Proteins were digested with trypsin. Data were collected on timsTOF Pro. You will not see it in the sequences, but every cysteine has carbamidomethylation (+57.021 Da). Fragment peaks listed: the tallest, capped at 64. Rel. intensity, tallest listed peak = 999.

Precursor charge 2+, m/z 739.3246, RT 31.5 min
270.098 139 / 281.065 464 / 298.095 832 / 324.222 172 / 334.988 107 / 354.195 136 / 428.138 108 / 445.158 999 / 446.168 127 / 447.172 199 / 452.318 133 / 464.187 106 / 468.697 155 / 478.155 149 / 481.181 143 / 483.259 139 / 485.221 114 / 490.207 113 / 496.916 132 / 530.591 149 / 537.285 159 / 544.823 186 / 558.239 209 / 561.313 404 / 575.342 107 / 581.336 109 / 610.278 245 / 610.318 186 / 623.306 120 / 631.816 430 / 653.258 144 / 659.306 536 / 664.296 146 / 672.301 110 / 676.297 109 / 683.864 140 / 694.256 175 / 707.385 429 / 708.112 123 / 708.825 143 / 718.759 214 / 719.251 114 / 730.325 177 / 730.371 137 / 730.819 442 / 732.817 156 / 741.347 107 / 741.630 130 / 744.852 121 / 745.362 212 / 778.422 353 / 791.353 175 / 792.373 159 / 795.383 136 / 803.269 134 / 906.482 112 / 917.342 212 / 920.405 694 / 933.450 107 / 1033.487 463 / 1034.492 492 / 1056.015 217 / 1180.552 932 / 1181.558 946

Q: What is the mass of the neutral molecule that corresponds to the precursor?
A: 1476.635 Da, i.e. (m/z − 1.00728) × 2.

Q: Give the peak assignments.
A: y4 = 561.31, y6 +DD = 791.35, y7 +E = 920.41, y8 +I = 1033.49, y9 +F = 1180.55, y10^2+ +H = 659.31, b2 +CH = 298.10, b3 +F = 445.16, b4 +I = 558.24, b7 +EDD = 917.34, a2 = 270.10, precursor-H2O^2+ = 730.33, precursor-NH3^2+ = 730.82, y8 13C = 1034.49, y9 13C = 1181.56

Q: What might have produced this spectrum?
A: CHFIEDDCLLR (99%)

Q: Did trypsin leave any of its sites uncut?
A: None were missed.

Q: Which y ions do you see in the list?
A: y4, y6, y7, y8, y9 and y10.

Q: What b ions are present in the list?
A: b2, b3, b4 and b7.